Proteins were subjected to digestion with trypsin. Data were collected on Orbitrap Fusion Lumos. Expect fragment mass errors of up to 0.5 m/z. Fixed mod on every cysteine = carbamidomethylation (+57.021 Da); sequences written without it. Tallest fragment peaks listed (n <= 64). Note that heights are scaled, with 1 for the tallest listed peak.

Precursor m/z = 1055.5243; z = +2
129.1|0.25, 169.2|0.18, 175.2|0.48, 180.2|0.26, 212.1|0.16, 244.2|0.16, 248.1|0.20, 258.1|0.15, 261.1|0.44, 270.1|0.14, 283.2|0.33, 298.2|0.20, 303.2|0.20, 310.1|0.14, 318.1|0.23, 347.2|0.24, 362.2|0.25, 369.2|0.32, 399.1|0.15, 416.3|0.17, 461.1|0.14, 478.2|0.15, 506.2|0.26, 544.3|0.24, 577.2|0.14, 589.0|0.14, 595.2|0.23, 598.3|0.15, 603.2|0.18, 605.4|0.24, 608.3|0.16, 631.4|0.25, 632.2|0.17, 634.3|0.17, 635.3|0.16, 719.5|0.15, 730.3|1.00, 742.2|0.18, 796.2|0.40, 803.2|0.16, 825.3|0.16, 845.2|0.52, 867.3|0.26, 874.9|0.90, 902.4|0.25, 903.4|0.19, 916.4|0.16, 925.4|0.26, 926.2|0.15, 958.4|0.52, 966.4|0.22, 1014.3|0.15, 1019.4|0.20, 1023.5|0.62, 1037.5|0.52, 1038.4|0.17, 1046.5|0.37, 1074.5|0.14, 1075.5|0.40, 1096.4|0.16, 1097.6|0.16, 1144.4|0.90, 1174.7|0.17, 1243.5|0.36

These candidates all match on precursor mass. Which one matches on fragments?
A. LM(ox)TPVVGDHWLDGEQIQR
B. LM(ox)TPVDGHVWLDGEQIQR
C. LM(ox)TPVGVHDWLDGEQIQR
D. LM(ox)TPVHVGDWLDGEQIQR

Best fit: B
Count of matched b and y ions: 15 for A, 17 for B, 15 for C and 15 for D.

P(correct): 0.99
Peak identities: 175.2 -> y(1), 261.1 -> b(2), 303.2 -> y(2), 362.2 -> b(3), 399.1 -> y(3)-17, 416.3 -> y(3), 544.3 -> y(4), 719.5 -> y(12)(2+) or b(13)(2+), 730.3 -> y(6) or b(7), 845.2 -> y(7), 867.3 -> b(8), 874.9 -> y(15)(2+), 925.4 -> y(16)(2+), 958.4 -> y(8), 966.4 -> b(9), 1046.5 -> prec-18(2+), 1144.4 -> y(9), 1243.5 -> y(10)